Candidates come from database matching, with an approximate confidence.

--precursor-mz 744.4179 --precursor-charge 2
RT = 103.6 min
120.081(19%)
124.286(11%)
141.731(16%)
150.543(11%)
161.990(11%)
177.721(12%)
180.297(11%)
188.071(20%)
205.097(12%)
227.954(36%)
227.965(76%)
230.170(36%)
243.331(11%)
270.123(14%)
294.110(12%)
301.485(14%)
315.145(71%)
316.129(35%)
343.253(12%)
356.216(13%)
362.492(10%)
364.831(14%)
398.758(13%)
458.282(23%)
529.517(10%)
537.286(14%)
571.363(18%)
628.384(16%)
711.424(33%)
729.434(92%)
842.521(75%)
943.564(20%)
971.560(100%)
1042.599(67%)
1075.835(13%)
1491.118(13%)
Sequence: (tmt)-LDLGTLEAIQW - 0.99
Share of listed intensity explained: 62%; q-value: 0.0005; Precursor neutral mass: 1486.821 Da; Cleavage: one end was not made by the enzyme; Residues whose order the peaks leave open: I9-Q10
Annotated peaks: 205.10 y_1 | 230.17 tag ion | 315.15 y_2-H2O | 316.13 y_2-NH3 | 343.25 b_1 | 458.28 b_2 | 571.36 b_3 | 628.38 b_4 | 711.42 b_5-H2O | 729.43 b_5 | 842.52 b_6 | 943.56 a_7 | 971.56 b_7 | 1042.60 b_8

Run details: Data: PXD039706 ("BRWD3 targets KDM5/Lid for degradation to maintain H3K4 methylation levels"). Organism of origin: Drosophila melanogaster. Experimental condition: material: embryos; time: 18-24 h after egg laying; extract: anti-HA immunoprecipitation; mixed conditions: BRWD3-HA IP and Oregon-R control IP, 3 replicates each. Digested with trypsin. The instrument in this experiment was Orbitrap Fusion; ions were fragmented by HCD.